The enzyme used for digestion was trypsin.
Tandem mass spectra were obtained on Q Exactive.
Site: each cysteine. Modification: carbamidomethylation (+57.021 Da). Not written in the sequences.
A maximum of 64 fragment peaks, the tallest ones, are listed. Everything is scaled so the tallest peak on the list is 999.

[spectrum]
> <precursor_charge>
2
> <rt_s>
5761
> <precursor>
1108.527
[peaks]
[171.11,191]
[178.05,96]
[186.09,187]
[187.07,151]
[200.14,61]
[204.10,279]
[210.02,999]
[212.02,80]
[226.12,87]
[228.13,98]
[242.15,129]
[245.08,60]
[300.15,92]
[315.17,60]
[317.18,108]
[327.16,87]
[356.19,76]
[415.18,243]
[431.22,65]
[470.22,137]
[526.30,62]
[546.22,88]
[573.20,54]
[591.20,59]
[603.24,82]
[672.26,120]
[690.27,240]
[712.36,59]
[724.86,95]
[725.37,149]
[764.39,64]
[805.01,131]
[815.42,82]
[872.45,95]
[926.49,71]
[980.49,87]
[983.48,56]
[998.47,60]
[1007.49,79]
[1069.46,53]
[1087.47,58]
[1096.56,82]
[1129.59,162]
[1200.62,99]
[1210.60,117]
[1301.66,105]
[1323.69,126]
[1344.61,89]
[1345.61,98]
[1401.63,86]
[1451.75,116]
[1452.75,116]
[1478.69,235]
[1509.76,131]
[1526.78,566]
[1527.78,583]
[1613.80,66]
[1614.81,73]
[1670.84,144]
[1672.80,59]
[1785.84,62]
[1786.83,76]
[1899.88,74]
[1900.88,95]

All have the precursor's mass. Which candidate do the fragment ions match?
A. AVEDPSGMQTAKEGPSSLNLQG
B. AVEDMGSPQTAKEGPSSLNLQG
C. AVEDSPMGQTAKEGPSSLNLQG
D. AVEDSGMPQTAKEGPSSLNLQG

Answer: B (AVEDMGSPQTAKEGPSSLNLQG). b and y ions matched: 16 for A, 22 for B, 16 for C and 18 for D.

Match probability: 99%
What each peak is: 204.10 y2, 317.18 y3, 431.22 y4, 815.42 y8, 872.45 y9, 1129.59 y11, 1200.62 y12, 1301.66 y13, 1526.78 y15, 1613.80 y16, 1670.84 y17, 171.11 b2, 300.15 b3, 415.18 b4, 546.22 b5, 603.24 b6, 690.27 b7, 1087.47 b11, 1344.61 b13, 1401.63 b14, 1785.84 b18, 1899.88 b19, 186.09 y2-H2O, 187.07 y2-NH3, 983.48 y10-H2O, 1509.76 y15-NH3, 672.26 b7-H2O, 1069.46 b11-H2O, 998.47 b20-NH3(2+), 200.14 int AK, 226.12 int PQ, 228.13 int LN, 242.15 int LQ, 245.08 int ED, 315.17 int KEG, 327.16 int PQT, 356.19 int NLQ, 526.30 int PQTAK, 1345.61 b13 iso1, 1527.78 y15 iso1, 1614.81 y16 iso1, 1786.83 b18 iso1, 1900.88 b19 iso1